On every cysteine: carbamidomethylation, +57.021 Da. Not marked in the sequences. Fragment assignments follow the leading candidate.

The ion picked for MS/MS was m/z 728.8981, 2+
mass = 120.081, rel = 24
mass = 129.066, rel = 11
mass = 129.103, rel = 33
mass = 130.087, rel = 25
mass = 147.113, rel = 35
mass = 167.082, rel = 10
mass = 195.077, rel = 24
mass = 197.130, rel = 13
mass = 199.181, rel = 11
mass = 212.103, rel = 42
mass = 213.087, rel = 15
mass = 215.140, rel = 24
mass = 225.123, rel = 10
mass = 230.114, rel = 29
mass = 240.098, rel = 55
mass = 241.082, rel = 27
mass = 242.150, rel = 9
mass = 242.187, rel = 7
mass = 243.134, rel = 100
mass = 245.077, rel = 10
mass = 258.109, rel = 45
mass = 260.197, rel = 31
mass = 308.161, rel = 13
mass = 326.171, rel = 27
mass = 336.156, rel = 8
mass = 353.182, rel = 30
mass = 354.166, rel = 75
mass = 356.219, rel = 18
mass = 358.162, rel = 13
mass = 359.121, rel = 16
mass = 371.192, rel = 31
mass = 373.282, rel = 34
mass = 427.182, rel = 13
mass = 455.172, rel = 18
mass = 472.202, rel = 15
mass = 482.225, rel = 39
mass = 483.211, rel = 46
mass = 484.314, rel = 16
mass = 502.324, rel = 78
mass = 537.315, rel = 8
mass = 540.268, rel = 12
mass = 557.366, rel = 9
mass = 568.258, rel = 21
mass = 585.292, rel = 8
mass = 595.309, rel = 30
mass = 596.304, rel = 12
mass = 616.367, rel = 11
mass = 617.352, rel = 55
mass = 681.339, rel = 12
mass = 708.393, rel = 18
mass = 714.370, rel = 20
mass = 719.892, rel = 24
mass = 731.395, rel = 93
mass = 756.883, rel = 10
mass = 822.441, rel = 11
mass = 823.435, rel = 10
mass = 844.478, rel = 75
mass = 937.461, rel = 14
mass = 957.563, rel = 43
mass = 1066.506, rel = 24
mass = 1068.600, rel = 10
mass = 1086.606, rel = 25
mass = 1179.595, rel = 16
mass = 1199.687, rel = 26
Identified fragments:
147.113 y1
260.197 y2
373.282 y3
502.324 y4
617.352 y5
731.395 y6
844.478 y7
957.563 y8
1086.606 y9
1199.687 y10
258.109 b2
371.192 b3
129.103 y1-H2O
130.087 y1-NH3
242.187 y2-H2O
484.314 y4-H2O
714.370 y6-NH3
1068.600 y9-H2O
240.098 b2-H2O
241.082 b2-NH3
353.182 b3-H2O
354.166 b3-NH3
482.225 b4-H2O
483.211 b4-NH3
595.309 b5-H2O
708.393 b6-H2O
822.441 b7-H2O
937.461 b8-H2O
1066.506 b9-H2O
1179.595 b10-H2O
230.114 a2
719.892 precursor-H2O 2+
215.140 int(EL-CO)
225.123 int(EL-H2O)
243.134 int(EL)
245.077 int(N[Deamidated]E)
356.219 int(LEL)
358.162 int(N[Deamidated]EL)
359.121 int(NN[Deamidated]E)
472.202 int(LNN[Deamidated]E)
Putative peptide: QELELLNN[Deamidated]ELLK 0.95
Modified residues: deamidation on N8; Bond coverage: 10 of 11; From protein: Angiopoietin-related protein 2 (ANGPTL2, Q9UKU9); Taxon: Homo sapiens; Precursor neutral mass: 1455.782 Da; Residues the ladder does not order: Q1-E2

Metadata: Derived from Homo sapiens. The enzyme used for digestion was trypsin. Fragmentation was carried out by HCD.